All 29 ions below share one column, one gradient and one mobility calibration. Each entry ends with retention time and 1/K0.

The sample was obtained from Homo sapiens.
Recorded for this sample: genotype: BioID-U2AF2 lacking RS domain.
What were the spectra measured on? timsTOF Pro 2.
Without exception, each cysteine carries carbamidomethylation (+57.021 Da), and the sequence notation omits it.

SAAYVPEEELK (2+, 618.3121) RT 51.0 min; 1/K0 = 0.965
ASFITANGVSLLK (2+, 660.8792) RT 75.4 min; 1/K0 = 1.006
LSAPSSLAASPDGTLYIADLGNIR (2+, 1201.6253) RT 90.9 min; 1/K0 = 1.283
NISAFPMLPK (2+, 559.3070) RT 72.6 min; 1/K0 = 0.916
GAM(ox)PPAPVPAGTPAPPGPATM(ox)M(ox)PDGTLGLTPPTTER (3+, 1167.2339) RT 75.4 min; 1/K0 = 1.098
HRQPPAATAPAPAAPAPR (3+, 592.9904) RT 28.9 min; 1/K0 = 0.917
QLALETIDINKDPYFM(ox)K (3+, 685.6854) RT 75.7 min; 1/K0 = 0.970
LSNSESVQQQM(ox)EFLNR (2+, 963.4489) RT 51.9 min; 1/K0 = 1.146
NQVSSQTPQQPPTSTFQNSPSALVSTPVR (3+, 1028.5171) RT 68.9 min; 1/K0 = 1.110
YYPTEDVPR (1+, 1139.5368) RT 44.8 min; 1/K0 = 1.422
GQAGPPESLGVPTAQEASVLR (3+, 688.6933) RT 70.9 min; 1/K0 = 0.982
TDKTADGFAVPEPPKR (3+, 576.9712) RT 44.1 min; 1/K0 = 0.937
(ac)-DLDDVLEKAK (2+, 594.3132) RT 54.8 min; 1/K0 = 0.959
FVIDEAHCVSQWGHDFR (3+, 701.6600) RT 68.0 min; 1/K0 = 0.974
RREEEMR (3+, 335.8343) RT 51.8 min; 1/K0 = 0.708
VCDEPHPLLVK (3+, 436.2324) RT 43.3 min; 1/K0 = 0.814
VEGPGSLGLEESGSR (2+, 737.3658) RT 52.4 min; 1/K0 = 1.018
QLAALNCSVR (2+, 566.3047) RT 45.2 min; 1/K0 = 0.913
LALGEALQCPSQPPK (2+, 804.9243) RT 61.1 min; 1/K0 = 1.092
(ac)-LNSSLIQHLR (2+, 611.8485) RT 59.4 min; 1/K0 = 1.002
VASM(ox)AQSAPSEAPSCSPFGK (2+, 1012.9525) RT 48.5 min; 1/K0 = 1.179
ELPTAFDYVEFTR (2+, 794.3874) RT 85.3 min; 1/K0 = 1.033
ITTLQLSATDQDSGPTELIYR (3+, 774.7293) RT 79.9 min; 1/K0 = 0.952
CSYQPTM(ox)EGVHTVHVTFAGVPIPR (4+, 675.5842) RT 69.2 min; 1/K0 = 1.012
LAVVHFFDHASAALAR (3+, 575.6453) RT 71.0 min; 1/K0 = 0.902
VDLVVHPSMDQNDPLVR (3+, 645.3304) RT 68.4 min; 1/K0 = 0.877
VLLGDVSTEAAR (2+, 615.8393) RT 56.0 min; 1/K0 = 0.965
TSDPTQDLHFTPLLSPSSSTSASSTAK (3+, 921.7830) RT 73.8 min; 1/K0 = 1.048
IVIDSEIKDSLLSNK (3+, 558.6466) RT 68.5 min; 1/K0 = 0.862